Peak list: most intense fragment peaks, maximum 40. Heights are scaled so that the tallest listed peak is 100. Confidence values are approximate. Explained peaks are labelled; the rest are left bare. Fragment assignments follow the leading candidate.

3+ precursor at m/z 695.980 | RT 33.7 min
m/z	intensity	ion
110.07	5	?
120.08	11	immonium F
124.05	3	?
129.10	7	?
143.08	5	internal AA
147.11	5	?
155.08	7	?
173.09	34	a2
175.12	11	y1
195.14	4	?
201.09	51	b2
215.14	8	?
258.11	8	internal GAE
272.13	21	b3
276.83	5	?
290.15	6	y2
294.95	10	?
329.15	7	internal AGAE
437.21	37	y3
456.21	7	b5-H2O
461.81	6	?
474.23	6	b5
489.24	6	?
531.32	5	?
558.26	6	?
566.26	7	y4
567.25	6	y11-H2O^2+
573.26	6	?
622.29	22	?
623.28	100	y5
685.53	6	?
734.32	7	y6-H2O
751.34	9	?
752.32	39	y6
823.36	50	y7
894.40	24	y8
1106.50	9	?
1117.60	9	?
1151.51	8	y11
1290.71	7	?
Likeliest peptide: AEATTTTTSAGAEAAEGQ[+0.9840]FDR, probability 99%
Formula: C84H132N24O38
Bond coverage: 12 of 20
Protein: Carboxypeptidase D (CPD, O75976)
Neutral mass: 2084.918 Da
Residues whose order the peaks leave open: A1-E2, T6-A10, G11-E13

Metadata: The sample material stems from Homo sapiens. Enzyme used for proteolysis: trypsin. Tandem mass spectra were obtained by HCD.